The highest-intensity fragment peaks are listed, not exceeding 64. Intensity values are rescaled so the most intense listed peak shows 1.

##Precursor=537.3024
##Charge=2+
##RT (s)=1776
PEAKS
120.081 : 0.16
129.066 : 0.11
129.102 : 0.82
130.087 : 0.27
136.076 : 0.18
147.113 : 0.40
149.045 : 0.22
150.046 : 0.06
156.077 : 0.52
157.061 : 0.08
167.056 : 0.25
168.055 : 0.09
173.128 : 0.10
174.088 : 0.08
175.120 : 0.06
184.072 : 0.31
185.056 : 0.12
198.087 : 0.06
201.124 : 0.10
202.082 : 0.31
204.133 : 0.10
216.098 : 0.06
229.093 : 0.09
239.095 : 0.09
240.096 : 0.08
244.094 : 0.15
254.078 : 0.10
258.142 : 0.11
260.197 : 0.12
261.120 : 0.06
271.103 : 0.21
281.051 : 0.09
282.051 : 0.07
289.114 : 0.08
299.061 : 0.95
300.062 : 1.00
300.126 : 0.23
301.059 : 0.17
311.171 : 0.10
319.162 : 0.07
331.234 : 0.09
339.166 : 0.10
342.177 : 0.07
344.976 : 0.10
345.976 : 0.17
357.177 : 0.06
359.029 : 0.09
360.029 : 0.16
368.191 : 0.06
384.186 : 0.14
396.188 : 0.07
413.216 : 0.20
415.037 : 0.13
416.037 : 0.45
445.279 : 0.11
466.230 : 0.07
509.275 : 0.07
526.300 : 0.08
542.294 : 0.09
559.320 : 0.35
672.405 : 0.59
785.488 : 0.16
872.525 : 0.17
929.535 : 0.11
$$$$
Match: [Carbamidomethyl]-SGSLLNNAIK (85%) or something else (15%)
Modifications: carbamidomethylation on the N-terminus | Theoretical neutral mass: 1072.5877 Da | Error: +2.4 ppm | Share of listed intensity explained: 40% | Backbone bonds with an ion: 9 of 9 | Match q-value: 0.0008 | Order not fixed by the main ion series: none
Marked peaks:
y1-H2O+: 129.102
y1-NH3+: 130.087
y1+: 147.113
a2+: 174.088
b2-H2O+: 184.072
b2+: 202.082
y2+: 260.197
a3+: 261.120
b3-H2O+: 271.103
b3+: 289.114
y3+: 331.234
internal-LNN: 342.177
b4-H2O+: 384.186
internal-LNNA: 413.216
y4+: 445.279
y5-NH3+: 542.294
y5+: 559.320
y6+: 672.405
y7+: 785.488
y8+: 872.525
y9+: 929.535

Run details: Proteins were proteolysed with trypsin. Instrument: Q Exactive HF, HCD.